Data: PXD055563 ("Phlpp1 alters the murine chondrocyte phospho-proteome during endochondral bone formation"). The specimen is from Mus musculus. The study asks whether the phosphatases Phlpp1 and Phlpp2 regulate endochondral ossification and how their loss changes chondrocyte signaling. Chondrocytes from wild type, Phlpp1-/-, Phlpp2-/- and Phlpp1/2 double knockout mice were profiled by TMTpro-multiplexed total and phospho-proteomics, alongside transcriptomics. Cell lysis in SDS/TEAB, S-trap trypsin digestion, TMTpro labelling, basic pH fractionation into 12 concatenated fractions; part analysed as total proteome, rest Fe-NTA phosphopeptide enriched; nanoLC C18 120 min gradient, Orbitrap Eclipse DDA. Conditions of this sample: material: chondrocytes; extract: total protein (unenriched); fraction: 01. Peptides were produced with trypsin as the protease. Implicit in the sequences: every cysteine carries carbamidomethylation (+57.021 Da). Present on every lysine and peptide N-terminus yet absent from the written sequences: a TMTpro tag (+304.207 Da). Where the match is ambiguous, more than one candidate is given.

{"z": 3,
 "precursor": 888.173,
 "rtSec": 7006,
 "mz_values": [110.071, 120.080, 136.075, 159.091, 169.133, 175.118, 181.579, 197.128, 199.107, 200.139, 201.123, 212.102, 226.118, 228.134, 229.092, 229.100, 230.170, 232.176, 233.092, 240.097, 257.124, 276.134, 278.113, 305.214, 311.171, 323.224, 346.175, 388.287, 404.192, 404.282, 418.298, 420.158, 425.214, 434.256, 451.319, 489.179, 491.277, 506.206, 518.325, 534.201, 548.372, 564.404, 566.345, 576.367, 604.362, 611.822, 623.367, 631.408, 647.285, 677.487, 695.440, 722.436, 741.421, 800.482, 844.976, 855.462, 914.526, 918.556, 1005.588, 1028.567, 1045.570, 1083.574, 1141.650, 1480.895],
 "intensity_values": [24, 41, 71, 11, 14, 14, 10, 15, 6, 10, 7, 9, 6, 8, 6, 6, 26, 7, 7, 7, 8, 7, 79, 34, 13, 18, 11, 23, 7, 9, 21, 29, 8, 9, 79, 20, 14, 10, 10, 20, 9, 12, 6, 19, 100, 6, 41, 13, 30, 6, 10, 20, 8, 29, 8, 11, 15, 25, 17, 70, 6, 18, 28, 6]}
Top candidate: EGLPVNNIFQQISPVVGDK
P(correct): 99%
Next best: none
Modified residues: only the fixed ones | Elemental formula: C108[13C]14H198N26[15N]4O35 | Calculated mass: 2661.4987 Da | Bonds covered: 13 of 18 | Protein's organism: Mus musculus | Measured neutral mass: 2661.497 Da
Fragment matches: 451.319: y1, 566.345: y2, 623.367: y3, 722.436: y4, 918.556: y6, 1005.588: y7, 434.256: b1, 491.277: b2, 604.362: b3, 800.482: b5, 914.526: b6, 1028.567: b7, 1141.650: b8, 576.367: a3, 169.133: internal PV-CO, 197.128: internal PV, 200.139: internal NI-CO, 201.123: internal IS, 228.134: internal NI, 229.092: internal NN, 257.124: internal QQ, 276.134: internal FQ, 311.171: internal PVN, 404.192: internal FQQ, 425.214: internal PVNN, 120.080: imm F, 305.214: cleaved tag